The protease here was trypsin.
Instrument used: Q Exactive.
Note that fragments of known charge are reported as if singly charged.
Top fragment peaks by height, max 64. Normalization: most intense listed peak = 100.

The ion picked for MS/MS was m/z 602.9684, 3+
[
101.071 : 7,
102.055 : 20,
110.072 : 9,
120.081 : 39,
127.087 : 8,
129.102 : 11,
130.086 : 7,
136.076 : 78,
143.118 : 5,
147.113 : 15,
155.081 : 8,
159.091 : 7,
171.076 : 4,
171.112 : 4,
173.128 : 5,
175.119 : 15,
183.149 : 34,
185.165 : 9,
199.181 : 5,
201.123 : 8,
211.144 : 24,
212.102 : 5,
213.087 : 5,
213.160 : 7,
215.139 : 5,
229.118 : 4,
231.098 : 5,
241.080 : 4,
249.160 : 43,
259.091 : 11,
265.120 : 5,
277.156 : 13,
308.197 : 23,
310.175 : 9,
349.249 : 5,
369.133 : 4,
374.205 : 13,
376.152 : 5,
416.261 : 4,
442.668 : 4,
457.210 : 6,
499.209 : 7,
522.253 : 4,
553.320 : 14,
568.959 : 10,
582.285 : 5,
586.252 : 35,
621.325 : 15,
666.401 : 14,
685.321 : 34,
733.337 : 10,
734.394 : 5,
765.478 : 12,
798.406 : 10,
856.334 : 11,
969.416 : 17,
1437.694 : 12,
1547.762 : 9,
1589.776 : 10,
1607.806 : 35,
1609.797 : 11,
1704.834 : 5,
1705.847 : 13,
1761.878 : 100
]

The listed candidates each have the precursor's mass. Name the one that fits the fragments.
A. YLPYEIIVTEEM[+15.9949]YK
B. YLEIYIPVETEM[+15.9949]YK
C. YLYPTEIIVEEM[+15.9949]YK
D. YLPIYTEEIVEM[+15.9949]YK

Choose D, YLPIYTEEIVEM[+15.9949]YK. Count the b and y ions that match: 6 for A, 5 for B, 5 for C and 8 for D.

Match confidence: 99%
Peak identities:
102.06	Imm-E
129.10	y1-H2O
130.09	y1-NH3
136.08	Imm-Y
147.11	y1
249.16	a2
277.16	b2
310.18	y2
374.21	b3
376.15	int(VEM[+15.9949])
457.21	y3
522.25	y4-CH4SO
586.25	y4
621.33	y5-CH4SO
685.32	y5
733.34	int(PIYTEE)
798.41	y6